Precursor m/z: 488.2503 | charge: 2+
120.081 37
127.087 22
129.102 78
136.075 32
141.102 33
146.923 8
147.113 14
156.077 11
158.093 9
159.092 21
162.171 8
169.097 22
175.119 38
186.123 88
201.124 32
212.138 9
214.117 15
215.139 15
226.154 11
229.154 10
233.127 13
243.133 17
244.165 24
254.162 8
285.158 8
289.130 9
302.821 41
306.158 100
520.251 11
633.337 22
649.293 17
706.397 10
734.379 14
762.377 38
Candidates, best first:
1. NVLEVDMR, firm, 98%
Molecular formula: C40H70N12O14S
Monoisotopic mass: 974.4855 Da
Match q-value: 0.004
Residues whose order the peaks leave open: N1-V2, V5-D6
Peak annotations:
175.12  y1
306.16  y2
520.25  y4
649.29  y5
762.38  y6
214.12  b2
158.09  y1-NH3
289.13  y2-NH3
186.12  a2

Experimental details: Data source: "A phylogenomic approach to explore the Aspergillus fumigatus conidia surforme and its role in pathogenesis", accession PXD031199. Experimental condition: material: conidial surface peptides (trypsin shaving); medium: potato dextrose agar. Proteolysis was carried out with trypsin. Which instrument? Q Exactive HF.